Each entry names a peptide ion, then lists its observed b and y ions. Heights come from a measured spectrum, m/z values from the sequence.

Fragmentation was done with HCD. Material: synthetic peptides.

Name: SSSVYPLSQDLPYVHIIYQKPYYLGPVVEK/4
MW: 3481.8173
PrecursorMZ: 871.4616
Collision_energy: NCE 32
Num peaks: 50
147.113 13 y1
175.071 18 b2
262.103 33 b3
276.155 16 y2
361.172 39 b4
375.224 21 y3
474.292 1 y4
524.235 18 b5
571.345 20 y5
582.819 13 y10++
621.288 1 b6
628.366 47 y6
646.866 11 y11++
649.696 5 y16+++
682.719 3 y17+++
741.451 24 y7
769.424 11 y19+++
792.427 9 y13++
807.119 7 y20+++
845.461 3 y21+++
848.969 14 y14++
888.148 3 y22+++
904.514 20 y8
905.511 16 y15++
917.158 12 y23+++
950.496 3 b17++
954.853 4 y24+++
971.500 3 b25+++
974.041 21 y16++
987.204 30 y25+++
1023.575 8 y17++
1041.558 14 y26+++
1067.577 9 y9
1105.106 3 y18++
1132.602 1 y29+++
1153.633 66 y19++
1164.630 100 y10
1177.573 5 b11
1210.175 16 y20++
1267.688 16 y21++
1292.725 17 y11
1331.718 8 y22++
1375.234 33 y23++
1420.783 8 y12
1431.776 5 y24++
1480.302 4 y25++
1583.847 13 y13
1696.931 13 y14
1810.015 4 y15
1947.074 3 y16

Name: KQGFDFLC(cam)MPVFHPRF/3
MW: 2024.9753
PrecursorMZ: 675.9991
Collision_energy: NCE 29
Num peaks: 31
166.086 6 y1
278.653 7 y4++
352.187 6 y5++
362.177 1 b6++
418.719 6 b7++
419.240 27 y3
450.248 54 y7++
498.734 10 b8++
515.768 10 y8++
556.299 20 y4
564.254 4 b9++
576.278 4 b5
595.784 6 y9++
612.781 3 b10++
652.326 3 y10++
662.315 1 b11++
703.367 31 y5
723.346 17 b6
725.860 4 y11++
783.373 3 y12++
802.436 11 y6
804.379 6 b13++
836.430 26 b7
885.418 11 y14++
899.489 100 y7
949.447 9 y15++
996.461 26 b8
1030.529 13 y8
1127.501 16 b9
1190.560 7 y9
1323.622 1 b11

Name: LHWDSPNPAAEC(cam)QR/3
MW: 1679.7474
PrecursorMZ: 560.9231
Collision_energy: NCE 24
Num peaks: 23
175.119 3 y1
251.150 11 b2
303.178 2 y2
332.148 4 y5++
368.674 9 b6++
416.193 100 y7++
425.696 17 b7++
437.230 4 b3
463.208 11 y3
474.222 22 b8++
509.741 13 b9++
521.740 3 y9++
545.259 5 b10++
552.257 8 b4
592.251 26 y4
639.289 31 b5
663.288 98 y5
715.810 2 y12++
734.325 20 y6
736.341 3 b6
831.378 45 y7
850.384 87 b7
1018.474 2 b9

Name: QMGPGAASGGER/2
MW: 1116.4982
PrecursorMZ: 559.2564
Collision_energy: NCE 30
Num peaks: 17
175.119 7 y1
260.106 20 b2
317.128 11 b3
361.183 2 y3
401.196 50 y9++
414.181 1 b4
418.204 14 y4
429.707 26 y10++
495.227 3 y11++
505.237 41 y5
542.239 4 b6
576.274 77 y6
647.311 22 y7
704.332 28 y8
801.385 42 y9
858.406 100 y10
989.447 7 y11

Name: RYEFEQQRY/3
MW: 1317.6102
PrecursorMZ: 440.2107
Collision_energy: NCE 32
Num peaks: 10
182.081 20 y1
320.172 22 b2
338.182 10 y2
449.214 100 b3
466.241 28 y3
569.275 7 b8++
594.299 42 y4
596.283 41 b4
723.342 9 y5
725.325 17 b5

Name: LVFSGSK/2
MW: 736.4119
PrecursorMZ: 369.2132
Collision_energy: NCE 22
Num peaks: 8
147.113 1 y1
213.160 23 b2
234.145 1 y2
263.137 2 y5++
291.166 4 y3
378.198 7 y4
525.267 100 y5
624.335 18 y6

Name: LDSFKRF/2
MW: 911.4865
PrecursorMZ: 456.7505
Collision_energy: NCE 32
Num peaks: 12
166.086 16 y1
229.118 28 b2
299.179 8 y4++
316.150 5 b3
322.187 11 y2
342.695 44 y5++
374.211 7 b6++
400.208 40 y6++
450.282 34 y3
597.351 28 y4
684.383 100 y5
799.410 100 y6

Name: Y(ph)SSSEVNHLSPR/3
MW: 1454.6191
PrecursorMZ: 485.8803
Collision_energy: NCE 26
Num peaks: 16
175.119 1 y1
272.172 5 y2
305.177 2 y5++
331.069 10 b2
359.204 10 y3
362.198 7 y6++
411.733 9 y7++
418.101 3 b3
472.288 7 y4
476.254 12 y8++
519.770 34 y9++
563.286 100 y10++
606.802 43 y11++
609.347 3 y5
723.390 7 y6
822.458 3 y7

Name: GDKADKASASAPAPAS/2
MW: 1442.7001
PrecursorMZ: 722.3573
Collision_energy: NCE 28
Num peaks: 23
274.140 100 y3
345.177 4 y4
372.188 2 b4
442.230 28 y5
487.215 3 b5
501.746 3 b11++
513.267 5 y6
550.273 5 b12++
572.286 1 y13++
585.791 13 b13++
600.299 2 y7
615.310 2 b6
634.318 7 b14++
636.333 3 y14++
669.836 13 b15++
686.347 3 b7
773.379 2 b8
844.416 4 b9
931.448 4 b10
1002.485 22 b11
1099.538 2 b12
1143.564 2 y13
1170.575 37 b13

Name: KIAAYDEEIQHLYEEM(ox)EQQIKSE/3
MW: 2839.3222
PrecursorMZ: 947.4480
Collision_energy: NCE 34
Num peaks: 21
148.060 8 y1
235.092 12 y2
242.186 46 b2
313.223 17 b3
363.187 100 y3
384.261 12 b4
476.271 17 y4
547.324 8 b5
604.330 8 y5
649.822 21 b11++
662.351 8 b6
706.364 12 b12++
787.896 8 b13++
791.393 4 b7
840.383 4 y13++
852.417 8 b14++
916.939 8 b15++
920.436 17 b8
990.456 8 b16++
1033.520 12 b9
1161.579 17 b10

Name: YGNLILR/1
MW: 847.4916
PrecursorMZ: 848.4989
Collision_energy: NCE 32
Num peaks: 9
175.119 95 y1
221.092 5 b2
288.203 13 y2
335.135 100 b3
401.287 7 y3
448.219 88 b4
514.371 7 y4
561.303 26 b5
674.387 8 b6